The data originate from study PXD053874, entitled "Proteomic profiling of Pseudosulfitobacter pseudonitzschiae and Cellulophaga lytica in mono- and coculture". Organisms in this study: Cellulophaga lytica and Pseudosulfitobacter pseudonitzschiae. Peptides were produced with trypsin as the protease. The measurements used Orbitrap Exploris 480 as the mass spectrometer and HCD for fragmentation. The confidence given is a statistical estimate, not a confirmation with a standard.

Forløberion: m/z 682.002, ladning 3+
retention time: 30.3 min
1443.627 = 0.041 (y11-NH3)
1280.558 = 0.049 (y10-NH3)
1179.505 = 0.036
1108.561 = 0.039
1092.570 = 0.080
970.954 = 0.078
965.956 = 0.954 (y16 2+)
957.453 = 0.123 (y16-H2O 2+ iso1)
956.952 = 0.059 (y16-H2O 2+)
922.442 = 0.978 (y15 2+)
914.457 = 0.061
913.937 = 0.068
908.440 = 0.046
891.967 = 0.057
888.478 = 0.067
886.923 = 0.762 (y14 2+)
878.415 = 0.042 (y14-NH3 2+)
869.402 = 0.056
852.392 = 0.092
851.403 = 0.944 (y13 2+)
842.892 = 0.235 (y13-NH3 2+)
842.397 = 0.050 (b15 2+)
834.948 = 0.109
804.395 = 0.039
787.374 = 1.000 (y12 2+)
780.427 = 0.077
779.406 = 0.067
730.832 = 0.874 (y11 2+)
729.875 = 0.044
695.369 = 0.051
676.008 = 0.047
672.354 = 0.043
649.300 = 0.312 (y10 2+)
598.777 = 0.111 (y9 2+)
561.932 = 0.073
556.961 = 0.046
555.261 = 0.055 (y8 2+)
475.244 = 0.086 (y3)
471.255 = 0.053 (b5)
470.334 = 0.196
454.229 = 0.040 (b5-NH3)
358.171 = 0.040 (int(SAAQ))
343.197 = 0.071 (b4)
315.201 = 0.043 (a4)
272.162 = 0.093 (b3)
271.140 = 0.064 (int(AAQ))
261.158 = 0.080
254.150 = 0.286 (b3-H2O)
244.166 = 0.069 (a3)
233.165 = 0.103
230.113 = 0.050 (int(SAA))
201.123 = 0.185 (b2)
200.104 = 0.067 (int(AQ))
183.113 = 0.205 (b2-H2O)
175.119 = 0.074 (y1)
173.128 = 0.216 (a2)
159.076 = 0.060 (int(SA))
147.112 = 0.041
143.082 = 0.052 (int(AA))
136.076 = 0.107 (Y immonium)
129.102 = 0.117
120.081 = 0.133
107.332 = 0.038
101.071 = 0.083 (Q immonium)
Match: LSAAQLYTSGERYENWR [99%]
Chemical formula: C90H134N26O29; Calculated monoisotopic mass: 2042.9810 Da; Explained intensity: 81%; From protein: Lipoprotein (Celly_2340, F0RGV5); Protein positions: 40-56; Stretches of unproven order: G10-E14